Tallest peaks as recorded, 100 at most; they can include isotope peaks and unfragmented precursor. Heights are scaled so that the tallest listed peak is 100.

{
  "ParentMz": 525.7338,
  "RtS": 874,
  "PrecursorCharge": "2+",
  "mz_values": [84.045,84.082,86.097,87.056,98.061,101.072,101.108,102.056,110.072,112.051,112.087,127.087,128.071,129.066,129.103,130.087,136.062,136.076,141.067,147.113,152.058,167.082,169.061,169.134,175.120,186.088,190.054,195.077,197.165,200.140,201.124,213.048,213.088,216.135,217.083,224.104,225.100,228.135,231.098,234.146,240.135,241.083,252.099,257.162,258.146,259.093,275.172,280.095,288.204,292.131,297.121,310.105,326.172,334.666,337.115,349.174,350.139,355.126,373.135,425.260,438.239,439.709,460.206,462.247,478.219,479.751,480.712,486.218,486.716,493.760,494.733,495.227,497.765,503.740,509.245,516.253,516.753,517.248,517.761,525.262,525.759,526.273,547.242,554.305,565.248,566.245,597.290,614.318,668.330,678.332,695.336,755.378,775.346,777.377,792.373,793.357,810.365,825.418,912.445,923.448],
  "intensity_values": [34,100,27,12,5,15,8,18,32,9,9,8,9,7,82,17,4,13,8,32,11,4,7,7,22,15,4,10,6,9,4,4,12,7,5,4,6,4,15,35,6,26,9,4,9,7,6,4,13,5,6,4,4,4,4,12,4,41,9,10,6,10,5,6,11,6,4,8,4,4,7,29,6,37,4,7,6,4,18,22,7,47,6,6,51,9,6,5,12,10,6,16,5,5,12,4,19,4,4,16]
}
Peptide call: EENLSEDSK
Confidence: 99%
Close rivals: n/a
Mods: none
Elemental formula: C41H67N11O21
Share of listed intensity explained: 46%
Bonds covered: 7 of 8
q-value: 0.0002
Species: Homo sapiens
Neutral mass: 1049.453 Da
Fragment matches: 84.045 [Imm-E-H2O] | 84.082 [Imm-K-NH3] | 86.097 [Imm-L/I] | 87.056 [Imm-N] | 101.108 [Imm-K] | 102.056 [a1] | 129.103 [y1-H2O] | 130.087 [y1-NH3] | 147.113 [y1] | 216.135 [y2-H2O] | 231.098 [a2] | 234.146 [y2] | 241.083 [b2-H2O] | 259.093 [b2] | 349.174 [y3] | 355.126 [b3-H2O] | 373.135 [b3] | 460.206 [y4-H2O] | 478.219 [y4] | 486.218 [b4] | 547.242 [y5-H2O] | 565.248 [y5] | 678.332 [y6] | 775.346 [y7-NH3] | 792.373 [y7]
Probable co-eluting peptide: KLDEQYQK [z=2] - 275.172 [y2] | 438.239 [y3] | 614.318 [b5] | 695.336 [y5] | 777.377 [b6] | 810.365 [y6] | 923.448 [y7]

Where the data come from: Organism of origin: Homo sapiens. The sample: time: 7 h; method: label-free. The protease used was trypsin. The experiment used HCD for fragmentation.